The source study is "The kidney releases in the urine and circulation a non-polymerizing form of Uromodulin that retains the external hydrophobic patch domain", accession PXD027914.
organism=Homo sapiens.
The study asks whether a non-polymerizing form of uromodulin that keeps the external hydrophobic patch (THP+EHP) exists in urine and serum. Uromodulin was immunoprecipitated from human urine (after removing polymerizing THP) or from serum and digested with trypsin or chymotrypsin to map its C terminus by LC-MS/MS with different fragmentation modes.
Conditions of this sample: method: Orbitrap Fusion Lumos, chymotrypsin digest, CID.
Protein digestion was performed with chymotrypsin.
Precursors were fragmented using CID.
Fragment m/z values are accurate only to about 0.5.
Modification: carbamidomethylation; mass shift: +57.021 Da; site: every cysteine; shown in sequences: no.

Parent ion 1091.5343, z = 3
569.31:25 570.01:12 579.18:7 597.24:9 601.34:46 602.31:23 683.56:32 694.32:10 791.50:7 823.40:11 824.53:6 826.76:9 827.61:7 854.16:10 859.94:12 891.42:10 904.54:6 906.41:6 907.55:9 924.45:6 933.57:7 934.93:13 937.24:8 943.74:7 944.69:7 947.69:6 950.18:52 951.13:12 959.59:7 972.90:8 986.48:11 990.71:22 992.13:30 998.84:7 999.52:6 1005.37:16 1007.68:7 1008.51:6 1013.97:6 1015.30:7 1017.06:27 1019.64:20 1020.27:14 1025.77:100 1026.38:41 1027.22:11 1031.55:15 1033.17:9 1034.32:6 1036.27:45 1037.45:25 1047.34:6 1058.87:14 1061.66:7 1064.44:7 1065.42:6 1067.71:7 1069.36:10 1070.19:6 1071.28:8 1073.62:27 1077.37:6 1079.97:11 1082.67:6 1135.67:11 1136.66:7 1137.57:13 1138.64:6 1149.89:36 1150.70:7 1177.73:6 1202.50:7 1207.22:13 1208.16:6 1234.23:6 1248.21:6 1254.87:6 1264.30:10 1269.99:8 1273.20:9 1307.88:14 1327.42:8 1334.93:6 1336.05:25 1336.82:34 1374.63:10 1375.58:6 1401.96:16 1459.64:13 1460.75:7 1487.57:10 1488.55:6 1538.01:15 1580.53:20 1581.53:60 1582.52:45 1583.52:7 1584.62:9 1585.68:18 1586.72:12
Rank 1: VVTGNMGSNDKVGDFVATDLDTGRPSTTVRY
Confidence: near certain
Mods: none | Theoretical neutral mass: 3271.5779 Da | Matched intensity: 41% | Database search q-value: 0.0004 | Protein match: Desmoglein-1 (DSG1, Q02413) | Protein's organism: Homo sapiens | Precursor neutral mass: 3271.581 Da | Residues the ladder does not order: G4-N5, K11-V12, G13-D14, F15-V16, T18-D19, L20-D21, G23-R24, P25-Y31
Identified fragments: y29+++ (1025.77), y14+ (1581.53), y17++ (950.18), y9+ (1036.27), y14+ iso1 (1582.52), y21++ (1149.89), y12++ (683.56), y10++ (569.31), y25++ (1336.05), y9+ iso1 (1037.45), y26++ (1401.96), y24++ (1307.88), y10+ (1137.57), y22++ (1207.22), y26+++ (934.93), y7+ (823.40), y28++ (1487.57), y23++ (1264.30), b14+ (1374.63), y15++ (826.76), b12+ (1202.50), y7+ iso1 (824.53), y10+ iso1 (1138.64), b14+ iso1 (1375.58)